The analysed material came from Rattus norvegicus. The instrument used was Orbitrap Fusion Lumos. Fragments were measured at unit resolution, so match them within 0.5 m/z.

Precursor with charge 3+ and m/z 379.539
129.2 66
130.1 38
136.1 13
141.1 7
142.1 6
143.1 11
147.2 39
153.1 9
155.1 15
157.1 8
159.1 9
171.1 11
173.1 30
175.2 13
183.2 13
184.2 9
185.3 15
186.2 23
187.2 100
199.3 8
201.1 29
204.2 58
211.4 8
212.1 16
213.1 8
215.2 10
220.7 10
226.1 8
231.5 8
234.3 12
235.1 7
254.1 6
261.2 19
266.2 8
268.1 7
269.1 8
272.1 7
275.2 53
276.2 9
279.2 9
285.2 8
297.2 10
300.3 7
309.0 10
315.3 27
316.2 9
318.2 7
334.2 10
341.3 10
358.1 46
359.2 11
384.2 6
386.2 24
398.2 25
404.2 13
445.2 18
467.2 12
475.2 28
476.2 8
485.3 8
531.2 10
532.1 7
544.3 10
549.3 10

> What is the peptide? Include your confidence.
KSVM(ox)SLAEAGK (confidence 99%)

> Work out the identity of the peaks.
129.2 y1-18
147.2 y1
186.2 y2-18
204.2 y2
266.2 b5-18^2
275.2 y3
297.2 b3-18
315.3 b3
386.2 y4-18
404.2 y4
445.2 b4-17
467.2 b9^2
475.2 y5
476.2 y5 13C
549.3 b5

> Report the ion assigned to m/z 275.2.
Peak at m/z 275.2, assigned y3: the last 3 residues (AGK), charge 1+.